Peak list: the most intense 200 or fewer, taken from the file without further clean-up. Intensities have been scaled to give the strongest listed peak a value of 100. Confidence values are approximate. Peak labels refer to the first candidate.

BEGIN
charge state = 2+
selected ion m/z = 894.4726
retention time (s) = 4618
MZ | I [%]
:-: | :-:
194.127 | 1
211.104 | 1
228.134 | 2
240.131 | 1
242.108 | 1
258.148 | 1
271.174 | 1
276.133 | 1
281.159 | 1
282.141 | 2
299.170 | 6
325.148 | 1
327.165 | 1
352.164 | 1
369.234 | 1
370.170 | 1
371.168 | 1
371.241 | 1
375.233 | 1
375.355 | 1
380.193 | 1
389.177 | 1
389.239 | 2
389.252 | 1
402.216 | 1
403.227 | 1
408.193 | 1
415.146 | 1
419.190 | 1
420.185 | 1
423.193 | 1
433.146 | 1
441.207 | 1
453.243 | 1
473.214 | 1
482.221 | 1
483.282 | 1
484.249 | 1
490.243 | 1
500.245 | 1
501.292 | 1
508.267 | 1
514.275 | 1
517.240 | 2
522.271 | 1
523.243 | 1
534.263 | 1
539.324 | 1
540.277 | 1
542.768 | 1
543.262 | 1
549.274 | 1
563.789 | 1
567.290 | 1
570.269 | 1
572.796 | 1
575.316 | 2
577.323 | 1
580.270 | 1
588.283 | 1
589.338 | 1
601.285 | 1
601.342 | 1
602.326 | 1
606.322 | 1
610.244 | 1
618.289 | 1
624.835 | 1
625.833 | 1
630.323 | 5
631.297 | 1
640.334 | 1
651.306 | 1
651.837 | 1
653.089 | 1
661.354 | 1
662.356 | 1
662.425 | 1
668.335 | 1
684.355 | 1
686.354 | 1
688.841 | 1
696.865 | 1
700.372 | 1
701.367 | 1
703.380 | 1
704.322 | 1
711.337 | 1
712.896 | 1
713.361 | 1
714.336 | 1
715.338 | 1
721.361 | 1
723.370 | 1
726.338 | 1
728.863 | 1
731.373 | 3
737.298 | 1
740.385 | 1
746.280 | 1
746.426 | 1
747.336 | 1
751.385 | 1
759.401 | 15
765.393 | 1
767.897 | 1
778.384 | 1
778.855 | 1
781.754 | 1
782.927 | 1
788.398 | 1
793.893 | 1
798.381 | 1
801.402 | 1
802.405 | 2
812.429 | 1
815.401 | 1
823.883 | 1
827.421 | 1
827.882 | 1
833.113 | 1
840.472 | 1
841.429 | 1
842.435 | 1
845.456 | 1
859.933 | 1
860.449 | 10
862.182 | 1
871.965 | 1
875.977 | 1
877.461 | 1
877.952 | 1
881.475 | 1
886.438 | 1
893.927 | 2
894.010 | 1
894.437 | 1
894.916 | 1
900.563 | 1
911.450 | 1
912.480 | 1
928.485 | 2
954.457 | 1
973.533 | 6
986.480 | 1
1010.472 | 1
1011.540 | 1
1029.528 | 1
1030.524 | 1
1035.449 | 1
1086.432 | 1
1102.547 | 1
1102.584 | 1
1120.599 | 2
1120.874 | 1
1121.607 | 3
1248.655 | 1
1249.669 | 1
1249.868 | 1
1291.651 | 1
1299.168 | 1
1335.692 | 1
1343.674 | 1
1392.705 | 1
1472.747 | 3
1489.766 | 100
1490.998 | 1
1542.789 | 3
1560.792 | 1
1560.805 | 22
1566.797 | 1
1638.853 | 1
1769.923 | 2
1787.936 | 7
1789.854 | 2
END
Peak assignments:
389.239,y3+ +IEK
575.316,y4+ +W
759.401,y6+ +PS
860.449,y7+ +T
973.533,y8+ +I
1120.599,y9+ +F
1248.655,y10+ +Q
624.835,y10++
1335.692,y11+ +S
1392.705,y12+ +G
696.865,y12++
1489.766,y13+ +P
1560.805,y14+ +A
228.134,b2+ +NL
299.170,b3+ +A
453.243,b5+ +PG
540.277,b6+ +S
668.335,b7+ +Q
815.401,b8+ +F
928.485,b9+ +I
1029.528,b10+ +T
842.435,y7-H2O+
1102.584,y9-H2O+
1472.747,y13-NH3+
1542.789,y14-H2O+
281.159,b3-H2O+
282.141,b3-NH3+
522.271,b6-H2O+
651.306,b7-NH3+
798.381,b8-NH3+
271.174,a3+
1787.936,precursor+
276.133,internal-QF
370.170,internal-PGSQ
371.168,internal-PSW
420.185,internal-GSQF
517.240,internal-PGSQF
630.323,internal-PGSQFI
1030.524,b10+ isotope
1121.607,y9+ isotope
Interpretation: NLAPGSQFITPSWIEK 99%
Modified residues: none; Molecular formula: C83H126N20O24; Share of listed intensity explained: 77%; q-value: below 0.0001; Measured neutral mass: 1786.931 Da; Order not fixed by the main ion series: N1-L2, P11-S12, I14-K16

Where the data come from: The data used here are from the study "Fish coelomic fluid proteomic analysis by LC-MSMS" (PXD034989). Proteolytic enzyme: trypsin. The instrument used was timsTOF Pro.